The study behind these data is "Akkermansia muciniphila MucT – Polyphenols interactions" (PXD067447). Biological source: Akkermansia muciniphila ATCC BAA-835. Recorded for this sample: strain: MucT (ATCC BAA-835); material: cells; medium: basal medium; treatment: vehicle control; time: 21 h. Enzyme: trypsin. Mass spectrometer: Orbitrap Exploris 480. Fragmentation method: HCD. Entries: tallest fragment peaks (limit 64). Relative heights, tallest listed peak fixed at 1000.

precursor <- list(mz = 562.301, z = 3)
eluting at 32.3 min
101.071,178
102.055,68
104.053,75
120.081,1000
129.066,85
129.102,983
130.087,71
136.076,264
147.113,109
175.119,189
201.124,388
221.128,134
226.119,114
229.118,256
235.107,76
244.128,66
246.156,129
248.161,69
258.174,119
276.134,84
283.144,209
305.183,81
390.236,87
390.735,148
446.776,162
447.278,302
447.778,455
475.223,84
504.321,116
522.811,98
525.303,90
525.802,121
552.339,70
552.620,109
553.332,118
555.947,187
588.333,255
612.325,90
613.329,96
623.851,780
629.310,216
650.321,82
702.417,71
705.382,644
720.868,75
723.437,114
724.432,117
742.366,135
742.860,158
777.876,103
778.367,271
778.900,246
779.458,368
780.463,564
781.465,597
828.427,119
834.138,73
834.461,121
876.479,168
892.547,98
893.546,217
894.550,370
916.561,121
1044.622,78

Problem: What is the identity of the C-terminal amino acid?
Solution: That is lysine (K).

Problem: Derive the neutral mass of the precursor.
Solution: Neutral mass = 3 × (m/z − 1.00728) = 1683.881 Da.

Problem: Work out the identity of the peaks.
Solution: 147.11 = y(1); 248.16 = y(2); 305.18 = y(3); 702.42 = y(6); 916.56 = y(8); 1044.62 = y(9); 522.81 = y(9)^2; 588.33 = y(10)^2; 623.85 = y(11)^2; 705.38 = y(12)^2; 129.07 = b(2); 276.13 = b(3); 129.10 = y(1)-H2O; 130.09 = y(1)-NH3; 201.12 = y(4)-NH3^2; 101.07 = a(2); 104.05 = Imm-M; 120.08 = Imm-F; 136.08 = Imm-Y

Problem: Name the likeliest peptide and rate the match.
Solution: {"GAFYAMQTLRQLGTK": "99%"}